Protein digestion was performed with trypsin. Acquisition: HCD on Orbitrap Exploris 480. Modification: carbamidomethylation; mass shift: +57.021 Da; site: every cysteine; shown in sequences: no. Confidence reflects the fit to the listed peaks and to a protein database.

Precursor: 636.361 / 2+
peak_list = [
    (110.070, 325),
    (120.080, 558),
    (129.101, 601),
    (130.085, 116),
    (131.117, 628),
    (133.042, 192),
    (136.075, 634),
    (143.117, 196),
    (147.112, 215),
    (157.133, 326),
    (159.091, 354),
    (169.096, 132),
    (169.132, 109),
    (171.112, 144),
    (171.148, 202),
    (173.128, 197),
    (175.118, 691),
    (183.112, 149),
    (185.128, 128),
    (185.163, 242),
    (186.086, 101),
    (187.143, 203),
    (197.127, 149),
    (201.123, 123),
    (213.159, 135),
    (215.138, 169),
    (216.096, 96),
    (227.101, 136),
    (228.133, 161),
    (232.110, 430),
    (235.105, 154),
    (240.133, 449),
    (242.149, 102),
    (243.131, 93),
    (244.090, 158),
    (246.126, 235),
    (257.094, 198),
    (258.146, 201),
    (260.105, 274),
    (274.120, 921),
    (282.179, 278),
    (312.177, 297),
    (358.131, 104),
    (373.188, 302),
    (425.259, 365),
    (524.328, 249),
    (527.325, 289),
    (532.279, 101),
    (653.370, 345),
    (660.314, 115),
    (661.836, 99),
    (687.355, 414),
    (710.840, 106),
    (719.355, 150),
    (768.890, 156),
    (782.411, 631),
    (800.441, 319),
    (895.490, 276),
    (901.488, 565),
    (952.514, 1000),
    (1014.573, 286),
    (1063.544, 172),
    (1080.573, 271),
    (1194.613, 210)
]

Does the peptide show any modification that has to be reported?
No reportable modification.

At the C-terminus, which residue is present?
Arginine, R.

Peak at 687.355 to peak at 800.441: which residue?
For a gap of 113.086, the match is leucine or isoleucine (L/I), with residue mass 113.084.

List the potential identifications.
ASVLTLCPLAAR - 0.98

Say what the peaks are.
133.042 (Imm-C(cam)), 175.118 (y1), 240.133 (b3-H2O), 258.146 (b3), 527.325 (y5), 687.355 (y6), 800.441 (y7), 901.488 (y8), 1014.573 (y9)
Likely interfering peptide: ICVVNGANQGLEEVLHR, 3+, precursor 636.66. Ions: 274.120 (b2), 312.177 (y2), 373.188 (b3), 425.259 (y3), 524.328 (y4), 653.370 (y5), 782.411 (y6), 895.490 (y7), 952.514 (y8), 1080.573 (y9), 1194.613 (y10)